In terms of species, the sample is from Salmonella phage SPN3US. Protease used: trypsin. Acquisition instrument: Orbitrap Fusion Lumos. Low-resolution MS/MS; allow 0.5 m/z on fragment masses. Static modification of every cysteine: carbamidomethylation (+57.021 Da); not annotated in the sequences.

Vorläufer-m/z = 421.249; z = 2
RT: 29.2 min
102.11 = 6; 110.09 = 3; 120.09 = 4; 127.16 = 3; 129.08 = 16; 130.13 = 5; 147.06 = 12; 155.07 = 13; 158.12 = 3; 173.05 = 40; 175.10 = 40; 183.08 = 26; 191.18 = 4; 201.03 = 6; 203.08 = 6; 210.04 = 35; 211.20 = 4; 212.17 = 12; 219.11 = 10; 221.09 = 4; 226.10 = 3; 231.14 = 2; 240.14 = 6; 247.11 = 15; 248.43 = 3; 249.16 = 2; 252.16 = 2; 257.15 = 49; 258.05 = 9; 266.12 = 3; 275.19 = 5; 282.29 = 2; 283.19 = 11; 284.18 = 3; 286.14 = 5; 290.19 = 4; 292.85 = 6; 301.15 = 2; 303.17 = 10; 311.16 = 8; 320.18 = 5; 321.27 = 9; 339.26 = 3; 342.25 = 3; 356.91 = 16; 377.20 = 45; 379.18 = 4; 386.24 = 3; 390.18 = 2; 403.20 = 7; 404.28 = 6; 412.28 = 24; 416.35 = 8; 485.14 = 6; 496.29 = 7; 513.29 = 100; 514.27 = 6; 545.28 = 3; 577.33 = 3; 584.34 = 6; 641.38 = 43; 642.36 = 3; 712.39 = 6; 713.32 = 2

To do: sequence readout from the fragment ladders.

For precursor m/z 421.249 and charge 2+: neutral mass 840.483 Da.

y-ion series, C-terminus onward, starting at 19.018 (water plus a proton):
y1 175.10: +156.08 = R
y2 303.17: +128.07 = K/Q
y3 416.35: +113.18 = L/I
y4 513.29: +96.94 = P
y5 584.34: +71.05 = A
y6 641.38: +57.04 = G
y7 712.39: +71.01 = A
What is left from the last y ion to MH+: 129.10 = E

b-ion ladder, read starting at the N-terminus, from a single proton (1.007):
b2 201.03: +200.02 = a gap, perhaps A + E, or L/I + S, or T + V
b3 258.05: +57.02 = G

The spectrum matches EAGAPIKR, whose calculated mass is 840.482 Da. Telling L from I or K from Q takes more than these masses.

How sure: 99%
Explained peaks:
102.11: a(1)
158.12: y(1)-NH3
173.05: a(2)
175.10: y(1)
183.08: b(2)-H2O
201.03: b(2)
240.14: b(3)-H2O
257.15: y(4)^2
258.05: b(3)
286.14: y(2)-NH3
301.15: a(4)
303.17: y(2)
311.16: b(4)-H2O
321.27: y(6)^2
356.91: y(7)^2
412.28: p-H2O^2
416.35: y(3)
496.29: y(4)-NH3
513.29: y(4)
514.27: y(4) M+1
584.34: y(5)
641.38: y(6)
642.36: y(6) M+1
712.39: y(7)
713.32: y(7) M+1